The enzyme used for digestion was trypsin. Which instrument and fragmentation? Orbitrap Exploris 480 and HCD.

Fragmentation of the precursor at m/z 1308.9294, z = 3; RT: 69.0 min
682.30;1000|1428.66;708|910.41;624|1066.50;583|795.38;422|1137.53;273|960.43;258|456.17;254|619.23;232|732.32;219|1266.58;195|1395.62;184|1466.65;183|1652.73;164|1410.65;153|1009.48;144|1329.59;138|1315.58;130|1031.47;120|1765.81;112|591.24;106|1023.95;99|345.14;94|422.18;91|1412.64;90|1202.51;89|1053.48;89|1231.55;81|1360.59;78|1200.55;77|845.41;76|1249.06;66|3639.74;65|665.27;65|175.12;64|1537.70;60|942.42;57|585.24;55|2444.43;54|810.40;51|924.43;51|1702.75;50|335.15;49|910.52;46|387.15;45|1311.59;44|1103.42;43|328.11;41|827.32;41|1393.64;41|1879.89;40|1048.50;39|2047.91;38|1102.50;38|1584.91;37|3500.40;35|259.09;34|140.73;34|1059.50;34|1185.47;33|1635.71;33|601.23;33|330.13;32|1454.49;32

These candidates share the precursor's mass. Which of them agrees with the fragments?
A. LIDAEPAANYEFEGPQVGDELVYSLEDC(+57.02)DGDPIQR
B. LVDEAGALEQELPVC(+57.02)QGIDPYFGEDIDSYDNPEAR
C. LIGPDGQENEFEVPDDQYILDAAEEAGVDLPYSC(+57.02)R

C, i.e. LIGPDGQENEFEVPDDQYILDAAEEAGVDLPYSC(+57.02)R. Matched b and y fragment ions: 3 for A, 1 for B and 23 for C.

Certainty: very strong, 99%
Matched peaks: 175.12 y1, 259.09 internal EE, 328.11 internal PDD, 330.13 internal AEE, 335.15 y2, 387.15 internal DAAE, 422.18 y3, 456.17 internal PDDQ, 585.24 y4, 619.23 internal PDDQY, 665.27 y5-NH3, 682.30 y5, 732.32 internal PDDQYI, 795.38 y6, 810.40 b8, 910.41 y7, 924.43 b9, 1009.48 y8, 1048.50 y9-H2O, 1053.48 b10, 1066.50 y9, 1137.53 y10, 1200.55 b11, 1249.06 y22^2+, 1266.58 y11, 1311.59 b12-H2O, 1329.59 b12, 1395.62 y12, 1410.65 b13-H2O, 1428.66 b13, 1466.65 y13, 1537.70 y14, 1652.73 y15, 1765.81 y16